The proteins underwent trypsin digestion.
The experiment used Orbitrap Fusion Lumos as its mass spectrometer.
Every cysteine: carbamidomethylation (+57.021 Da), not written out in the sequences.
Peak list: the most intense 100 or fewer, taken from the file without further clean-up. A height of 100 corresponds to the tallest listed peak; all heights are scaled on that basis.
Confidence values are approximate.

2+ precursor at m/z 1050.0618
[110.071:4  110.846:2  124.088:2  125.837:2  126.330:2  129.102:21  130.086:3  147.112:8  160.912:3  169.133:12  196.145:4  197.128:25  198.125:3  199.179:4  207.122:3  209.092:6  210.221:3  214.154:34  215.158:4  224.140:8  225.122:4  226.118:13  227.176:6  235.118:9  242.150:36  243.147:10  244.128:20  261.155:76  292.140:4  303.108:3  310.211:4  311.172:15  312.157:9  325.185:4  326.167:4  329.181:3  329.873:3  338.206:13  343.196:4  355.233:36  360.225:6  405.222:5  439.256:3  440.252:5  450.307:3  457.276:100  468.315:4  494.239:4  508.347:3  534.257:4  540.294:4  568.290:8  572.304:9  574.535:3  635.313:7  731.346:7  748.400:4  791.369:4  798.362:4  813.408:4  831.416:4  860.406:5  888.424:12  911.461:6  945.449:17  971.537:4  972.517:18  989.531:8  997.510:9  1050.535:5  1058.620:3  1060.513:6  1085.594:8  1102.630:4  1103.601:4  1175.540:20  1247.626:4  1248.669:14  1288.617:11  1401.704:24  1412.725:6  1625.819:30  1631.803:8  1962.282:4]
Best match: QLLLTEGPHLYYVDPVNK
Estimated probability: 0.99
Mods: none
Chemical formula: C98H151N23O28
Calculated monoisotopic mass: 2098.1099 Da
Error: -0.4 ppm
Intensity explained: 74%
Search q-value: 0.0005
Precursor neutral mass: 2098.109 Da
Labelled peaks:
* 457.276 = y_4
* 261.155 = y_2
* 242.150 = b_2
* 355.233 = b_3
* 214.154 = a_2
* 1625.819 = b_14-NH3
* 197.128 = PV internal
* 1401.704 = y_12
* 129.102 = y_1-H2O
* 244.128 = y_2-NH3
* 972.517 = b_9-NH3
* 311.172 = PVN internal
* 1248.669 = b_11-NH3
* 338.206 = b_3-NH3
* 169.133 = PV-CO internal
* 997.510 = y_8
* 572.304 = y_5
* 235.118 = PH internal
* 312.157 = VDP internal
* 224.140 = b_2-H2O
* 1631.803 = y_14
* 989.531 = b_9
* 147.112 = y_1
* 1085.594 = b_10-NH3
* 360.225 = y_3
* 911.461 = b_16-NH3^2
* 227.176 = LL internal
* 440.252 = y_4-NH3
* 405.222 = GPHL internal
* 971.537 = b_9-H2O
* 292.140 = GPH internal
* 199.179 = LL-CO internal
* 1247.626 = y_10
* 1102.630 = b_10
* 215.158 = a_2 13C
* 468.315 = b_4
* 813.408 = b_14-NH3^2
* 225.122 = b_2-NH3
* 343.196 = y_3-NH3
* 110.071 = imm(H)
* 130.086 = y_1-NH3
* 450.307 = b_4-H2O
* 207.122 = PH-CO internal